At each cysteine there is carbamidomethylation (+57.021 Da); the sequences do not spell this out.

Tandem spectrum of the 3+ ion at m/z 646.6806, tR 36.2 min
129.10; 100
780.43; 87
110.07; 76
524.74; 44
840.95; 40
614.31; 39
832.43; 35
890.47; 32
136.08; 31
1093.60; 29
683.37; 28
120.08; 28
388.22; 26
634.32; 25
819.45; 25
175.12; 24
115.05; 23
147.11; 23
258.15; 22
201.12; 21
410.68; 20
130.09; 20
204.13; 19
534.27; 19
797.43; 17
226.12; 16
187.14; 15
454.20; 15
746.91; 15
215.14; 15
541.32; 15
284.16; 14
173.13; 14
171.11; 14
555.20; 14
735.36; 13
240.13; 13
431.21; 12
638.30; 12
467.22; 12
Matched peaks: 147.11 is y1; 204.13 is y2; 388.22 is y4; 683.37 is y7; 780.43 is y8; 746.91 is y14^2; 797.43 is y15^2; 840.95 is y16^2; 258.15 is b3; 129.10 is y1-H2O; 130.09 is y1-NH3; 832.43 is y16-NH3^2; 240.13 is b3-H2O; 431.21 is int(STLE)
Rank 1: SGISTLERGQ(deam)KPPPTPSGK - 90%
Modifications: deamidation on Q10 | Elemental formula: C83H140N24O29 | Calculated monoisotopic mass: 1937.0218 Da | Backbone bonds with an ion: 8 of 18 | Neutral mass: 1937.020 Da

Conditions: Organism(s): Homo sapiens. Note that fragmentation was by HCD.